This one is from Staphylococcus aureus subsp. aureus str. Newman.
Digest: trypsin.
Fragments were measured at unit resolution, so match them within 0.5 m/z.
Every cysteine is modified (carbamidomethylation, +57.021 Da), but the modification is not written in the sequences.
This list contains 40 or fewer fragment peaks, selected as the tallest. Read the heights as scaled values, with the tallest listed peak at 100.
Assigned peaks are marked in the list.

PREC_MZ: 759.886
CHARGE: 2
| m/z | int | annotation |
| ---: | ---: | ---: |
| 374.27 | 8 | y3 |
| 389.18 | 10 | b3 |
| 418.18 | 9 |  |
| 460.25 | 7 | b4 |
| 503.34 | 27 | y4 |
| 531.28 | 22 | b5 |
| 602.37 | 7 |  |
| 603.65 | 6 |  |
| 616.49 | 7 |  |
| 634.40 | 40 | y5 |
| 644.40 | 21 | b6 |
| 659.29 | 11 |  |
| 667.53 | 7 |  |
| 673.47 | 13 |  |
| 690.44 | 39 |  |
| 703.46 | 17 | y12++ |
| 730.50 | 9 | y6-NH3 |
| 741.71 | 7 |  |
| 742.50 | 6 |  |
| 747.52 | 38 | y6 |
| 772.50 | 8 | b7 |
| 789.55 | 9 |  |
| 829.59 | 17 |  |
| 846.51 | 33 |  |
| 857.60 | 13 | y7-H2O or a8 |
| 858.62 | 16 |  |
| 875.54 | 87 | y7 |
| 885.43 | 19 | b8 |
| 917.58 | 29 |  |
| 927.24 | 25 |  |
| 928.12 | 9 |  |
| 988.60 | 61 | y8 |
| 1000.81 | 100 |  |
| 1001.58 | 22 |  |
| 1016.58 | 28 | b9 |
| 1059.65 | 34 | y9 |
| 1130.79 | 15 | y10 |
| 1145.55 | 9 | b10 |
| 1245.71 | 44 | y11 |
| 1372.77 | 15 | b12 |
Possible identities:
* ICDAAIQLMENIK (confidence 0.99)
Mods: only the fixed ones
Chemical formula: C64H111N17O21S2
Monoisotopic mass: 1517.7582 Da
Bonds covered: 11 of 12
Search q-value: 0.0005
From protein: Pyruvate carboxylase (pycA, A0A0H3JRU9)
Residues: 258-270
Species: Staphylococcus aureus
Observed mass: 1517.757 Da
Residues the ladder does not order: N11-I12